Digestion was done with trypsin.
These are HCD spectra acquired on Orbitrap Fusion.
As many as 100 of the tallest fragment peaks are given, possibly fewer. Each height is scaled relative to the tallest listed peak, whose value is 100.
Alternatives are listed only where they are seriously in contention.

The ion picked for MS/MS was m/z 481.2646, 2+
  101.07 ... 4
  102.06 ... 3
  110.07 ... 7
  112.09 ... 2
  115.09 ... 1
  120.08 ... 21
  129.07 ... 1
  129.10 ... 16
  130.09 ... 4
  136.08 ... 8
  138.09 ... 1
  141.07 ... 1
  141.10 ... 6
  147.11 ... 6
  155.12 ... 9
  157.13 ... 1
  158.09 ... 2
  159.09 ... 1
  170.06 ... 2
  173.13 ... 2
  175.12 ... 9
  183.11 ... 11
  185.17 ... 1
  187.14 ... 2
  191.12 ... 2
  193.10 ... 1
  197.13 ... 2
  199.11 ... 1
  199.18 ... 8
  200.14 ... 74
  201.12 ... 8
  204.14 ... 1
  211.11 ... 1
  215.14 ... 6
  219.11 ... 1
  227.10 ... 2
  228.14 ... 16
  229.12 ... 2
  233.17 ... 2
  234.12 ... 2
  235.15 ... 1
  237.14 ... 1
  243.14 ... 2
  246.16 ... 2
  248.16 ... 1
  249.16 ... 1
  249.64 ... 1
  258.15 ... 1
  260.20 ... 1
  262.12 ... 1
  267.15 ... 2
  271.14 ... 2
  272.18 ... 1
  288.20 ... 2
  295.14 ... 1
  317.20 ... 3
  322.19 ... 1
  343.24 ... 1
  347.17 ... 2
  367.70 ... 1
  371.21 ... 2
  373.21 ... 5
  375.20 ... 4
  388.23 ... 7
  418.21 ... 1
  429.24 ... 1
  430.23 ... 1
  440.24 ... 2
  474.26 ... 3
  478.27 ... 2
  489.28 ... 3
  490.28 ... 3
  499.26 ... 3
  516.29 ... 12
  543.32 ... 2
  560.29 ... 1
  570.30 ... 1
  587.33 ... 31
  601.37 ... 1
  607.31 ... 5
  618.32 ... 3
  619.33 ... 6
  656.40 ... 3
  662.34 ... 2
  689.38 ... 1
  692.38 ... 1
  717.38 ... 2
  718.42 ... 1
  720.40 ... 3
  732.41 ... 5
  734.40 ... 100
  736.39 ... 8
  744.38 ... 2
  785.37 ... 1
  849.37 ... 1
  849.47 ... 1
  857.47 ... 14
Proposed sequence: NIFAQAAAR
Match probability: 99%
Other candidates: -
PTMs: none
Elemental formula: C42H68N14O12
Monoisotopic mass: 960.5141 Da
Matched intensity: 58%
Cleavages seen: 7 of 8
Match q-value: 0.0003
Measured neutral mass: 960.515 Da
Order taken from the database: N1-I2
Marked peaks: 101.07 (imm Q), 112.09 (imm R-NH3), 120.08 (imm F), 158.09 (y1-NH3), 175.12 (y1), 191.12 (int. FA-CO), 200.14 (a2), 211.11 (b2-NH3), 219.11 (int. FA), 228.14 (b2), 246.16 (y2), 271.14 (int. AQA), 317.20 (y3), 347.17 (int. FAQ), 367.70 (y7^2+), 371.21 (y4-NH3), 375.20 (b3), 388.23 (y4), 418.21 (int. FAQA), 499.26 (y5-NH3), 516.29 (y5), 570.30 (y6-NH3), 587.33 (y6), 717.38 (y7-NH3), 734.40 (y7)
Apparently also in the isolation window: LIYVTPEK (2+, m/z 481.78): 147.11 (y1), 373.21 (y3), 474.26 (y4), 736.39 (y6), 849.47 (y7)